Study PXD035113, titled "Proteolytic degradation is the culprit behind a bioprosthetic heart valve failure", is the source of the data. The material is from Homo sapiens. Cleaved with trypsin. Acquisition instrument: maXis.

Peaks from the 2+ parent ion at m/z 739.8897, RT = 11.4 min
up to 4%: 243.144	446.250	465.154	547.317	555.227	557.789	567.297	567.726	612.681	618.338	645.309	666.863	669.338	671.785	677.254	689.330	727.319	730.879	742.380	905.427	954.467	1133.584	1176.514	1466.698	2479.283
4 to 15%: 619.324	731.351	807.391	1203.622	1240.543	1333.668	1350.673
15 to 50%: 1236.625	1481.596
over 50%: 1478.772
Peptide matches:
1. KNPK[Carbamidomethyl]FMETVAEK, 75%
Interpreted peaks: y5 at 547.317; y7 +ME at 807.391; y8 +F at 954.467; y10 +PK[Carbamidomethyl] at 1236.625; y11 +N at 1350.673; b2 +KN at 243.144; b10 at 1203.622; y11-NH3 at 1333.668; b9-H2O++ at 557.789; precursor-H2O++ at 730.879; precursor at 1478.772